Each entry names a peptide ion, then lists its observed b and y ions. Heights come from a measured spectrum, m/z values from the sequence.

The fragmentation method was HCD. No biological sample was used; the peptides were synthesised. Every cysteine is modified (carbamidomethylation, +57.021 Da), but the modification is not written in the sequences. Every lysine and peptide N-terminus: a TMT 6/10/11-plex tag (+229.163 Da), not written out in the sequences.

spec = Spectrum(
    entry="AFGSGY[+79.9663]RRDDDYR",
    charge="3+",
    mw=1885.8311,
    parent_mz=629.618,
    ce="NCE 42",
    mzs=np.array([338.182,175.119,301.207,453.209,717.822,448.276,505.297,568.236,649.351,660.308,683.263,775.335,592.329,602.795,524.744]),
    intensities=np.array([1000,290,110,70,60,40,40,40,30,30,30,30,20,20,10]),
    annotation=["y2","y1","b1","y3","b10++","b2","b3","y4","b5","b9++","y5","b11++","b4","b8++","b7++"]
)

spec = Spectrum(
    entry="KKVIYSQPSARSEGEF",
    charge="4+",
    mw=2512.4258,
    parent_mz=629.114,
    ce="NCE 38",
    mzs=np.array([979.448,386.284,166.086,469.649,512.336,440.639,348.590,578.923,703.971,660.455,522.381,768.000,882.395,783.456,740.442,472.847,315.567,721.435,795.363,490.228,1194.539,294.218,724.326,587.428,649.410,1107.506,573.697,597.376,860.042,895.561,1357.602,295.129]),
    intensities=np.array([1000,860,830,690,660,610,590,550,490,430,410,320,280,220,150,140,130,120,120,100,80,50,50,40,40,30,20,20,20,20,20,10]),
    annotation=["y9","b4+++","y1","b6+++","b7+++","b5+++","b3+++","b4++","b6++","b5++","b3++","b7++","y8","b15+++","b14+++","b2++","b2+++","b13+++","y7","y9++","y11","b1++","y6","b1","b11+++","y10","b9+++","b10+++","b9++","b10++","y12","y2"]
)

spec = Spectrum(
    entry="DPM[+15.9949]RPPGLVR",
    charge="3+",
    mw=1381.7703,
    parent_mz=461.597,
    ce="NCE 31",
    mzs=np.array([345.197,519.797,638.398,175.119,319.703,373.197,541.346,555.302,604.837,442.250,397.753,444.293,498.760,271.176]),
    intensities=np.array([1000,580,407,222,148,123,99,86,74,49,25,25,25,12]),
    annotation=["b1","y9++","y6","y1","y6++","b4++","y5","b8++","b9++","b2","y7++","y4","b7++","y5++"]
)

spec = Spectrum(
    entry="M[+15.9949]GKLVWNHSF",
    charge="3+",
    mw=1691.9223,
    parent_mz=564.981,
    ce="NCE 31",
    mzs=np.array([652.383,253.118,502.322,166.086,595.362,390.177,720.913,452.788]),
    intensities=np.array([1000,362,213,170,170,106,106,43]),
    annotation=["b7++","y2","b5++","y1","b6++","y3","b8++","b4++"]
)

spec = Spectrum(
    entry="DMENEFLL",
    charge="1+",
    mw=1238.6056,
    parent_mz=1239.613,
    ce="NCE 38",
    mzs=np.array([345.197,848.366,719.323,605.280,476.238,995.434,1108.518]),
    intensities=np.array([1000,920,680,630,440,290,40]),
    annotation=["b1","b5","b4","b3","b2","b6","b7"]
)

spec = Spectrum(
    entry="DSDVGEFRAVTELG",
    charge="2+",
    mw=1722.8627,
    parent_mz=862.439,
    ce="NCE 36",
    mzs=np.array([547.256,832.389,1177.621,768.381,892.489,345.197,1379.680,646.325,568.283,703.346,1078.553,824.923,653.335,979.457,189.123,703.859,432.229,603.801,745.420,1021.531,1292.648]),
    intensities=np.array([1000,570,550,510,480,400,360,250,230,140,140,120,100,100,80,70,60,60,50,40,40]),
    annotation=["b3","b6","y11","b12++","y8","b1","y13","b4","b8++","b5","y10","b13++","b10++","b7","y2","b11++","b2","b9++","y7","y9","y12"]
)

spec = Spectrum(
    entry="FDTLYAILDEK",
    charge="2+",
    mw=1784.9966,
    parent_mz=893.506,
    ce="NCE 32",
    mzs=np.array([505.318,492.266,706.397,940.498,869.461,376.276,733.429,917.551,1281.693,593.313,620.345,1053.582,1080.614,846.513,1294.746,377.239,1410.735,1166.666,1193.698,1409.773]),
    intensities=np.array([1000,690,400,400,380,370,370,310,310,280,280,270,260,250,210,200,130,110,90,90]),
    annotation=["y2","b2","b4","b6","b5","y1","y4","y6","b9","b3","y3","b7","y7","y5","y9","b1","b10","b8","y8","y10"]
)

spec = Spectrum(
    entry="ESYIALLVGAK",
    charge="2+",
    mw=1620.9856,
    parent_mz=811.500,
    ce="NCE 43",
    mzs=np.array([793.429,609.308,446.245,722.392,376.276,504.334,359.213,906.513,603.403,716.487,447.313,1019.597,900.608]),
    intensities=np.array([1000,860,740,710,660,660,650,510,330,240,210,170,120]),
    annotation=["b5","b3","b2","b4","y1","y3","b1","b6","y4","y5","y2","b7","y7"]
)

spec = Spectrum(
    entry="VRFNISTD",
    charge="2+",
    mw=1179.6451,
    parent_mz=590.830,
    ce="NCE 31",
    mzs=np.array([524.311,473.787,235.092,373.729,946.567,430.271,746.451,859.535,852.421,322.124,329.239,134.045,485.340]),
    intensities=np.array([1000,977,534,443,341,261,216,216,148,125,102,80,80]),
    annotation=["b7++","b6++","y2","b4++","b6","b5++","b4","b5","y7","y3","b1","y1","b2"]
)

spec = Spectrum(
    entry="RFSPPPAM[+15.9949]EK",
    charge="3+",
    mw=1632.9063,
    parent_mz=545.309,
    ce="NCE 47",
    mzs=np.array([407.742,376.276,359.216,193.639,505.318,310.690,456.269,386.271,620.372,267.173,491.787,982.567,459.252,652.354,717.424,723.391,820.444,410.725,911.530,1258.645]),
    intensities=np.array([1000,450,410,400,310,220,190,170,100,90,70,30,20,20,20,20,20,10,10,10]),
    annotation=["b5++","y1","b4++","b1++","y2","b3++","b6++","b1","b3","b2++","b7++","b7","y6++","y3","b4","y4","y5","y5++","b6","b9"]
)

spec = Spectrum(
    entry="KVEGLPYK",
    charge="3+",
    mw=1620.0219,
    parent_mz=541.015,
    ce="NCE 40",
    mzs=np.array([636.392,436.784,376.276,408.273,539.339,493.326,872.561,294.218,985.645,587.428,806.497,318.700,815.539,343.752,935.540,1034.608,541.852,686.497,749.476,623.384,1245.761]),
    intensities=np.array([1000,690,480,450,390,330,280,190,170,150,140,120,100,90,90,80,60,50,50,30,10]),
    annotation=["y3","b4++","y1","b3++","y2","b5++","b4","b1++","b5","b1","y5","y3++","b3","b2++","y6","y7","b6++","b2","y4","b7++","b7"]
)

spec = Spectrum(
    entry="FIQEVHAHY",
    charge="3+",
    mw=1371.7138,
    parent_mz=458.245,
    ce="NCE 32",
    mzs=np.array([490.323,747.424,377.239,618.381,319.140,846.492,527.236,492.279,182.081,390.177,264.122,626.305,755.347,313.656,527.798,983.551,1054.588,596.327,883.406]),
    intensities=np.array([1000,810,790,600,580,380,350,270,260,250,210,180,140,110,100,100,100,40,20]),
    annotation=["b2","b4","b1","b3","y2","b5","y4","b6++","y1","y3","y4++","y5","y6","y5++","b7++","b6","b7","b8++","y7"]
)

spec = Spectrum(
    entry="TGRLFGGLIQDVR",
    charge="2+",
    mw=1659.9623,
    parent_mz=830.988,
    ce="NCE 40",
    mzs=np.array([274.187,175.119,1387.790,694.398,331.218,544.340,857.484,1004.552,1031.620,1272.763,459.772,516.314,572.856,636.885,800.462,1144.704,637.372,918.536,388.239,389.214,657.424,743.933]),
    intensities=np.array([1000,380,220,180,170,50,50,50,40,40,30,30,30,30,30,30,20,20,10,10,10,10]),
    annotation=["y2","y1","b11","b11++","b1","b3","y8","y9","b8","b10","b7++","b8++","b9++","b10++","y7","b9","y11++","b7","b2","y3","b4","b12++"]
)